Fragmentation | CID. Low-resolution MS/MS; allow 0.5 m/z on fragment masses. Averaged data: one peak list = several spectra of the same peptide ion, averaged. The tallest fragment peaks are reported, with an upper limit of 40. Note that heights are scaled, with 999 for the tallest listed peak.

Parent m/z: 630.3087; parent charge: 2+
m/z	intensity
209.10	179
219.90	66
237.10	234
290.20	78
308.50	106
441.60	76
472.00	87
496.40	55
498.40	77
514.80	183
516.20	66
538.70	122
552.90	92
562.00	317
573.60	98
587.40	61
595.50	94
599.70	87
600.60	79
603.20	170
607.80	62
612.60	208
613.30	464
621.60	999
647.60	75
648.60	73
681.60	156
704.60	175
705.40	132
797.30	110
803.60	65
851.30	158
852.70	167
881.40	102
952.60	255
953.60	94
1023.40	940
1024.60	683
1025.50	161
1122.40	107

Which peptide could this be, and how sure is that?
HVATFGHMFGR (prob. 99%)

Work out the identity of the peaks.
{"precursor-18(2+)": 621.60, "y(9)": 1023.40, "y(9) M+1": 1024.60, "b(6)": 613.30, "y(10)(2+)": 562.00, "y(8)": 952.60, "b(2)": 237.10, "b(9)(2+)": 514.80, "a(2)": 209.10, "y(7)": 851.30, "y(10)": 1122.40, "b(8)": 881.40, "y(8) M+1": 953.60, "y(10)-18(2+)": 552.90, "b(3)-18": 290.20}

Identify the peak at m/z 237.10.
The annotation at m/z 237.10 is b(2), which stands for the first 2 residues (HV), charge 1+.

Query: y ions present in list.
y7, y8, y9 and y10.

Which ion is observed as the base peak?
The signal at m/z 621.60 is annotated precursor-18(2+): the whole peptide after loss of water.